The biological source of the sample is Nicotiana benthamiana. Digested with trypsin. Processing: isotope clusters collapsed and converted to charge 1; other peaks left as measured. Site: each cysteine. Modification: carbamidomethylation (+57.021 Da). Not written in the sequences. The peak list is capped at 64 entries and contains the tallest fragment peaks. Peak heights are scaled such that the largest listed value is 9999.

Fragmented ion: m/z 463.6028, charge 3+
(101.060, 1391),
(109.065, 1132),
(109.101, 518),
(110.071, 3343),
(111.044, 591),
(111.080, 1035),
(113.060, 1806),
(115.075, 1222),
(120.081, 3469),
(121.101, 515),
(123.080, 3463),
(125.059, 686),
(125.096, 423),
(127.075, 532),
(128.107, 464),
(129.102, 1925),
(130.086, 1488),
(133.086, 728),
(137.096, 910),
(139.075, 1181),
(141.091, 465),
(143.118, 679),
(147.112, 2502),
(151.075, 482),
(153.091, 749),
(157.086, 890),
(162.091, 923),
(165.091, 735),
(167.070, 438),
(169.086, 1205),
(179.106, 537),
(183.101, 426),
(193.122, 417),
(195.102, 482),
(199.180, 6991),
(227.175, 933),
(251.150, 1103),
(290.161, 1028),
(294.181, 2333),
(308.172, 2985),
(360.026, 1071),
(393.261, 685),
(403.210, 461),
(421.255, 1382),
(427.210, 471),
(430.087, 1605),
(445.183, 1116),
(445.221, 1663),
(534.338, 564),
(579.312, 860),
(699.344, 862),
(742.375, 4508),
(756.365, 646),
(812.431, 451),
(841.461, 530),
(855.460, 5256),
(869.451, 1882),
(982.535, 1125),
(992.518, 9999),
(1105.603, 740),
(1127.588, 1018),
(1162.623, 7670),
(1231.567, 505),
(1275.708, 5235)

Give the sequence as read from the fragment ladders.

A precursor at m/z 463.6028 with charge 3+ means a neutral mass of 1387.787 Da.

y ions: C-terminus first, starting mass water plus a proton (19.018):
y1 147.112: +128.094 = K
y2 294.181: +147.069 = F
y? 579.312: +285.131 = a gap that may be E + R, or V + W (this step gives no order)
y? 742.375: +163.063 = Y
y? 855.460: +113.085 = L/I
y? 992.518: +137.058 = H
y? 1105.603: +113.085 = L/I
y? 1162.623: +57.020 = G
y? 1275.708: +113.085 = L/I
Beyond the last y ion, up to the whole peptide (MH+): 113.09 = L/I

The b ladder begins at 1.007 (a proton) and is read from the N-terminus:
b2 227.175: +226.168 = a mass that would fit L/I + L/I
b? 534.338: +307.163 = an unread stretch
b? 982.535: +448.197 = an unread stretch
From the final b ion to the full peptide (MH+, water subtracted): 388.25 = an unread stretch

b 982.535 plus y 579.312 differs from the neutral mass plus two protons by 172.05 = a gap that may be D + G (this step gives no order)
b 982.535 plus y 294.181 differs from the neutral mass plus two protons by 113.09 = L/I

These singly charged ions give only part of the sequence: LLGLHLY<172.05>LFK. L = Leu or Ile.

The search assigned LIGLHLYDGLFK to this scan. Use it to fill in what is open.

172.05 Da is DG, whose residues add up to 172.048.
Total: 1387.786 Da calculated, 1387.787 Da from the precursor.

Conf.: 99%
Ion assignments: 147.112 [y1], 294.181 [y2], 579.312 [y5], 290.161 [y5^2], 742.375 [y6], 855.460 [y7], 992.518 [y8], 1105.603 [y9], 1162.623 [y10], 1275.708 [y11], 227.175 [b2], 534.338 [b5], 982.535 [b9], 129.102 [y1-H2O], 130.086 [y1-NH3], 199.180 [a2], 251.150 [int LH], 308.172 [int GLH], 421.255 [int IGLH], 110.071 [imm(H)], 120.081 [imm(F)]